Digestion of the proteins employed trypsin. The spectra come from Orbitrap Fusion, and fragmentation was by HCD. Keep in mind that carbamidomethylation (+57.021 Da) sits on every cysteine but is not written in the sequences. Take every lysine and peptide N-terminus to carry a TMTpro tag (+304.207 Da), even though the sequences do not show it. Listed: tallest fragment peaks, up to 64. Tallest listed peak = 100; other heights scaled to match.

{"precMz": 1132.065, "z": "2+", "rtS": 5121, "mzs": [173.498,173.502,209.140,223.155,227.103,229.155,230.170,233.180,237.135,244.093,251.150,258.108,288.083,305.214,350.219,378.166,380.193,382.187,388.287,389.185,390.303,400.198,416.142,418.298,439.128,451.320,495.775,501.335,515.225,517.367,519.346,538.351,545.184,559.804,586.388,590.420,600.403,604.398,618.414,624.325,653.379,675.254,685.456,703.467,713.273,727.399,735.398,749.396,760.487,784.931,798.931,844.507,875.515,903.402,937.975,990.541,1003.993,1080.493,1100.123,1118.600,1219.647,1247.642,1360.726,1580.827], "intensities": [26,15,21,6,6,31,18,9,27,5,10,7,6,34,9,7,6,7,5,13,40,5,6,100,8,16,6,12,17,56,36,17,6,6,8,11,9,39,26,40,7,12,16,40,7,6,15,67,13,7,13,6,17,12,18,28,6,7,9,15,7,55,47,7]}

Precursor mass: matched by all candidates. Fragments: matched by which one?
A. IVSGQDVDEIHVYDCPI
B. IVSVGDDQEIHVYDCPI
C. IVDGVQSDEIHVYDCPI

IVSVGDDQEIHVYDCPI, labeled B. Count the b and y ions that match: 12 for A, 16 for B and 11 for C.

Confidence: confident
Ion assignments: 209.140: internal-HV-CO, 223.155: internal-IH-CO, 229.155: y2, 237.135: internal-HV, 244.093: internal-DQ, 251.150: internal-IH, 258.108: internal-QE, 288.083: internal-GDD, 305.214: cleaved tag, 350.219: internal-IHV, 378.166: internal-VYD, 380.193: internal-EIH, 389.185: y3, 390.303: a1, 400.198: internal-HVY, 416.142: internal-GDDQ, 418.298: b1, 439.128: internal-YDC, 515.225: internal-HVYD, 517.367: b2, 586.388: b3-H2O, 604.398: b3, 685.456: b4-H2O, 703.467: b4, 749.396: b11 2+, 760.487: b5, 798.931: b12 2+, 875.515: b6, 903.402: y7, 937.975: b14 2+, 990.541: b7, 1118.600: b8, 1219.647: a9, 1247.642: b9, 1360.726: b10